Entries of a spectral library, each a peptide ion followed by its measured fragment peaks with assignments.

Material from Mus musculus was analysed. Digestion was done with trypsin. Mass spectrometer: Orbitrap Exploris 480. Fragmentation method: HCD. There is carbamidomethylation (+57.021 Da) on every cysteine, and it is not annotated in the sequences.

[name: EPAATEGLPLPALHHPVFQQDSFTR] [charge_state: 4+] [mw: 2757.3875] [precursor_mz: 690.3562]
mass | norm. int. [%] | Ion
----- | ----- | -----
1363.6617 | 6 | 
1362.6796 | 9 | 
1361.6571 | 12 | y11
1224.5992 | 41 | y10
1081.5739 | 6 | 
1081.0881 | 6 | 
1080.5577 | 5 | y19^2+
1029.4871 | 8 | 
1028.4956 | 8 | y8
995.5200 | 36 | y17^2+
994.4412 | 6 | 
947.0101 | 7 | y16^2+
922.9116 | 5 | 
914.9764 | 9 | 
914.4742 | 6 | 
899.9483 | 6 | 
890.4520 | 100 | y15^2+
882.4443 | 10 | 
881.9557 | 6 | 
881.4255 | 7 | y7
864.9349 | 6 | 
841.9246 | 7 | y14^2+
806.4002 | 7 | y13^2+
776.3966 | 5 | 
775.9119 | 9 | 
769.3749 | 34 | b8
757.3825 | 5 | 
754.3577 | 5 | 
753.3641 | 9 | y6
752.4072 | 8 | 
751.3708 | 14 | b8-H2O
749.8662 | 6 | y12^2+
741.3813 | 10 | a8
726.3733 | 10 | 
681.3345 | 11 | y11^2+
664.3462 | 14 | 
656.2861 | 17 | b7
640.3255 | 5 | 
638.2802 | 9 | b7-H2O
627.3130 | 11 | 
625.3027 | 9 | y5
612.8083 | 7 | y10^2+
593.9709 | 21 | y15^3+
588.2945 | 6 | 
578.8085 | 5 | 
576.2859 | 5 | 
556.3006 | 18 | internal-PALHH
510.2692 | 10 | y4
452.2128 | 6 | b5-H2O
434.2106 | 7 | 
419.2418 | 9 | internal-PALH
373.2089 | 6 | 
351.1693 | 9 | b4-H2O
323.1727 | 9 | 
288.1186 | 16 | internal-TEG
252.1341 | 18 | 
242.1509 | 7 | 
211.1447 | 14 | internal-LP
209.0927 | 6 | b2-H2O
183.1493 | 21 | internal-LP-CO
175.1192 | 7 | y1
129.1026 | 8 | 
120.0811 | 24 | F immonium
110.0712 | 13 | H immonium
$$$$
P(correct): 0.99

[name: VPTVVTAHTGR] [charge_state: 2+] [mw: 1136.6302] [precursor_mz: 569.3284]
mass | norm. int. [%] | Ion
----- | ----- | -----
1039.5680 | 6 | 
1038.5842 | 11 | 
966.4553 | 71 | 
941.5172 | 55 | y9
931.4381 | 7 | 
911.4681 | 5 | 
909.4146 | 6 | 
849.4053 | 8 | 
840.4714 | 35 | y8
803.3898 | 23 | 
786.3652 | 32 | 
785.3800 | 7 | 
741.4016 | 75 | y7
675.3343 | 48 | 
674.3112 | 6 | 
658.3049 | 24 | 
657.3128 | 10 | 
642.3319 | 68 | y6
620.3190 | 12 | 
560.2609 | 10 | 
559.7696 | 6 | 
547.2736 | 28 | 
541.2810 | 21 | y5
519.7888 | 96 | y10^2+
518.2180 | 5 | 
510.7829 | 8 | y10-H2O^2+
483.7312 | 13 | 
475.2178 | 7 | 
471.2614 | 8 | y9^2+
470.2435 | 13 | y4
462.2583 | 13 | y9-H2O^2+
456.2518 | 26 | 
420.7415 | 13 | y8^2+
397.2468 | 21 | b4
393.1949 | 7 | 
379.2344 | 8 | b4-H2O
375.2220 | 12 | 
371.2041 | 8 | y7^2+
369.2477 | 10 | a4
343.2332 | 12 | 
333.1897 | 6 | y3
326.1720 | 24 | 
298.1769 | 31 | b3
292.1303 | 23 | 
280.1665 | 19 | b3-H2O
275.1031 | 6 | 
262.1396 | 12 | y5-H2O^2+
244.1658 | 66 | 
227.1027 | 12 | 
226.1545 | 7 | 
201.1241 | 7 | 
199.1078 | 13 | 
197.1285 | 17 | b2
181.0972 | 22 | 
175.1189 | 7 | y1
173.1285 | 10 | 
171.1130 | 42 | 
169.1344 | 18 | a2
147.1131 | 26 | 
143.1180 | 84 | 
136.0758 | 100 | 
130.0858 | 10 | 
129.1023 | 28 | 
110.0711 | 11 | H immonium
$$$$
P(correct): 0.90

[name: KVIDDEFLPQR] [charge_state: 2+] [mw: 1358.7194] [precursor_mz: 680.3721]
mass | norm. int. [%] | Ion
----- | ----- | -----
1233.6567 | 4 | 
1231.6353 | 35 | y10
1132.5643 | 100 | y9
1115.5697 | 3 | 
1072.5444 | 3 | 
1019.4816 | 53 | y8
1018.5543 | 3 | 
1002.4759 | 7 | y8-H2O iso1
1001.4695 | 7 | y8-H2O
985.5277 | 3 | 
980.4670 | 3 | 
960.5040 | 10 | b8
943.4885 | 3 | 
932.5064 | 2 | a8
904.4527 | 31 | y7
903.5132 | 4 | 
847.4279 | 5 | b7
838.4178 | 3 | 
831.4244 | 3 | 
789.4258 | 19 | y6
700.3581 | 4 | b6
691.3660 | 6 | 
671.8593 | 13 | prec-NH3^2+
671.3627 | 5 | prec-H2O^2+
660.3848 | 16 | y5
652.3956 | 3 | 
620.2490 | 3 | 
593.8245 | 7 | 
580.2920 | 4 | 
571.3065 | 6 | b5
536.7740 | 8 | 
513.3159 | 8 | y4
492.2635 | 3 | 
456.2817 | 7 | b4
400.2310 | 28 | y3
397.2114 | 3 | 
383.2033 | 8 | y3-NH3
341.2554 | 8 | b3
323.2462 | 5 | b3-H2O
313.2617 | 4 | a3
284.1268 | 5 | 
244.1671 | 4 | 
244.0945 | 5 | 
228.1708 | 12 | b2
227.1776 | 2 | 
226.1203 | 3 | internal-PQ
211.1455 | 4 | b2-NH3
210.1619 | 5 | b2-H2O
201.1244 | 3 | 
201.0873 | 2 | 
200.1767 | 5 | a2
197.1644 | 8 | 
185.1652 | 4 | 
183.1492 | 15 | 
175.1189 | 10 | y1
173.1287 | 2 | 
173.0919 | 2 | 
147.1134 | 3 | 
136.0764 | 4 | 
129.1023 | 98 | 
125.8430 | 5 | 
120.0810 | 4 | F immonium
113.2770 | 3 | 
110.0716 | 4 | 
$$$$
P(correct): 0.90

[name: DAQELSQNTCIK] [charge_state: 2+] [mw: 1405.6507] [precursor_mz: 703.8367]
mass | norm. int. [%] | Ion
----- | ----- | -----
1220.5966 | 5 | y10
1204.5511 | 3 | 
1203.5708 | 7 | y10-NH3
1121.5400 | 9 | 
1104.5114 | 3 | 
1094.5250 | 3 | 
1092.5356 | 45 | y9
1075.5140 | 6 | y9-NH3
1074.5244 | 8 | y9-H2O
1034.4761 | 3 | 
965.4832 | 3 | 
963.4937 | 55 | y8
946.4636 | 5 | y8-NH3
945.4954 | 4 | 
920.4539 | 3 | 
850.4083 | 100 | y7
833.3820 | 9 | y7-NH3
832.3920 | 3 | y7-H2O
819.4113 | 4 | 
763.3774 | 20 | y6
746.3527 | 7 | y6-NH3
687.2739 | 4 | 
686.2836 | 9 | 
644.2798 | 3 | 
635.3171 | 19 | y5
617.2780 | 3 | 
601.7965 | 19 | y10-H2O^2+
593.2850 | 5 | 
592.7819 | 3 | 
591.3110 | 2 | 
557.2586 | 7 | b5
529.2546 | 3 | 
521.2758 | 11 | y4
512.2231 | 3 | 
474.2425 | 13 | 
469.1866 | 3 | 
444.1722 | 32 | b4
431.1861 | 2 | internal-SQNT
427.1431 | 5 | b4-NH3
426.1577 | 4 | b4-H2O
420.2265 | 10 | y3
416.1777 | 4 | a4
399.1476 | 3 | 
371.1938 | 5 | internal-QEL
357.1368 | 4 | 
354.1630 | 4 | 
315.1300 | 30 | b3
297.1192 | 5 | b3-H2O
260.1967 | 5 | y2
258.1089 | 22 | internal-QE
241.0818 | 6 | 
240.0968 | 4 | internal-QE-H2O
216.0966 | 3 | internal-SQ
204.0979 | 11 | 
200.1027 | 5 | internal-AQ
187.0714 | 33 | b2
186.0864 | 3 | 
175.1173 | 3 | 
159.0764 | 25 | a2
147.1129 | 16 | y1
141.0652 | 2 | 
130.0864 | 8 | y1-NH3
129.1022 | 5 | y1-H2O
121.3942 | 3 | 
$$$$
P(correct): 0.99

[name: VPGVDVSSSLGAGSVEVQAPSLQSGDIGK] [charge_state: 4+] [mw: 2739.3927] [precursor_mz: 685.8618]
mass | norm. int. [%] | Ion
----- | ----- | -----
1213.5828 | 7 | 
1201.6460 | 10 | 
1200.6255 | 14 | y12
1195.6052 | 13 | b14-H2O
1183.5957 | 9 | y12-NH3
1097.5383 | 7 | 
1072.5690 | 32 | y11
1069.5618 | 8 | b12
1001.5295 | 100 | y10
999.5245 | 11 | 
998.5086 | 22 | b11
983.5224 | 8 | y10-H2O
956.4835 | 10 | 
942.4860 | 7 | 
941.5017 | 9 | b10
923.4699 | 7 | b10-H2O
914.4497 | 7 | 
904.4731 | 17 | y9
891.9521 | 16 | y19-NH3^2+
835.4103 | 16 | 
828.4059 | 30 | b9
817.4343 | 12 | y8
810.3976 | 34 | b9-H2O
800.3920 | 8 | 
792.3853 | 11 | 
778.8667 | 24 | 
728.3672 | 7 | 
723.3633 | 9 | b8-H2O
712.8626 | 11 | 
712.3546 | 11 | 
704.3657 | 20 | y7
654.3400 | 8 | b7
647.8363 | 14 | 
633.8421 | 9 | 
607.3092 | 8 | 
598.3038 | 12 | 
576.3007 | 29 | y6
567.3140 | 15 | b6
563.7907 | 7 | 
536.7864 | 14 | y11^2+
535.2808 | 10 | 
501.2687 | 62 | y10^2+
499.7621 | 18 | 
489.2650 | 9 | y5
468.2456 | 9 | b5
462.7490 | 8 | 
462.2412 | 7 | 
396.6993 | 9 | 
390.2037 | 7 | 
373.1721 | 9 | internal-GSVE
357.1779 | 9 | internal-EVQ
339.1690 | 11 | internal-EVQ-H2O
317.2188 | 10 | y3
277.1192 | 13 | 
249.1238 | 13 | 
229.1188 | 13 | internal-VE
228.1347 | 13 | internal-VQ
204.1347 | 13 | y2
201.1240 | 9 | internal-SL
187.1082 | 7 | y2-NH3
185.1647 | 7 | 
129.1025 | 13 | y1-H2O
120.0808 | 20 | 
110.0714 | 7 | 
$$$$
P(correct): 0.85